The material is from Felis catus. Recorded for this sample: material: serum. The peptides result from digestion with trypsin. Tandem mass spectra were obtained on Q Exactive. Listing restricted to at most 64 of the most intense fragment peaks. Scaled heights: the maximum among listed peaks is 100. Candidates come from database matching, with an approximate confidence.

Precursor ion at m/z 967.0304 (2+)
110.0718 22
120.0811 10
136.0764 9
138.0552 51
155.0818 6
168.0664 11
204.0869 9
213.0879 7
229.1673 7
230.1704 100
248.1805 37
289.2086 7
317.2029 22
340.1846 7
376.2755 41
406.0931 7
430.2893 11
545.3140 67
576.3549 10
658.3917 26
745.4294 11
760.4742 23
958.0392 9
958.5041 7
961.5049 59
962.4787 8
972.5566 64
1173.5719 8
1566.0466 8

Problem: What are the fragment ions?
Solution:
m/z 213.09: int. DP
m/z 230.17: whole tag
m/z 289.21: a1
m/z 317.20: b1
m/z 376.28: y1
m/z 430.29: b2
m/z 545.31: b3
m/z 576.35: y3
m/z 658.39: b4
m/z 745.43: b5
m/z 760.47: y5
m/z 961.50: b7
m/z 972.56: y7

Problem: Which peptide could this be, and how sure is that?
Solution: (+229.16)-SLDLSTDPDLAAEK(+229.16)
Confidence: very strong

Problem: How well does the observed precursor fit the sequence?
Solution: The expected m/z is 967.0301, making the error +0.3 ppm.

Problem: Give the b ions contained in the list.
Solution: b1, b2, b3, b4, b5 and b7.

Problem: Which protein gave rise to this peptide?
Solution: Angiotensinogen (AGT, A0ABI7XUA2), residues 229 to 242.

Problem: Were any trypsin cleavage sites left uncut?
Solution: None.